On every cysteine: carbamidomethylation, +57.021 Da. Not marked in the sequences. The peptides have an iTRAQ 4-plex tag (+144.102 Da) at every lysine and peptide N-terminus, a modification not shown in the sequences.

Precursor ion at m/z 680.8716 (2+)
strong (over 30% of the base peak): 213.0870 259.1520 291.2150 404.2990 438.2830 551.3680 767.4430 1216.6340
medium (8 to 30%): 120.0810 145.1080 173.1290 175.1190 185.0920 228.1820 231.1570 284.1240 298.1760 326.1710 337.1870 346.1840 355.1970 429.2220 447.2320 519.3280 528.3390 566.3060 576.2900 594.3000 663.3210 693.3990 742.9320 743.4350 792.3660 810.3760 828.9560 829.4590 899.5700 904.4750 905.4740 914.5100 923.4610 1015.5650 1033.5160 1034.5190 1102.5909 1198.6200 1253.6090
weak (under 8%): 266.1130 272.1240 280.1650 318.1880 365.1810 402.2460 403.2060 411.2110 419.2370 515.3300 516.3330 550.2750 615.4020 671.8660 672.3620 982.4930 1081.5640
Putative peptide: NSTFSELFK
Match probability: 0.99
Theoretical neutral mass: 1359.7278 Da
Mass error: +0.6 ppm
Intensity explained: 53%
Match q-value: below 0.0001
Neutral mass: 1359.729 Da
Order not shown by the fragments: S5-E6
Explained peaks:
| m/z | ion |
|---|---|
| 291.22 | y1+ |
| 438.28 | y2+ |
| 551.37 | y3+ |
| 767.44 | y5+ |
| 259.15 | b1+ |
| 914.51 | y6+ |
| 810.38 | b6+ |
| 145.11 | intact tag |
| 1102.59 | y8+ |
| 429.22 | b3-H2O+ |
| 447.23 | b3+ |
| 663.32 | b5-H2O+ |
| 923.46 | b7+ |
| 792.37 | b6-H2O+ |
| 1015.57 | y7+ |
| 594.30 | b4+ |
| 566.31 | a4+ |
| 346.18 | b2+ |
| 576.29 | b4-H2O+ |
| 120.08 | immonium F |
| 231.16 | a1+ |
| 419.24 | a3+ |
| 672.36 | p-NH3++ |
| 318.19 | a2+ |
| 671.87 | p-H2O++ |

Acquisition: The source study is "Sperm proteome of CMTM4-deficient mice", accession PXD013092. Sample origin: Mus musculus. Cleavage enzyme: trypsin. MS/MS acquired on Q Exactive.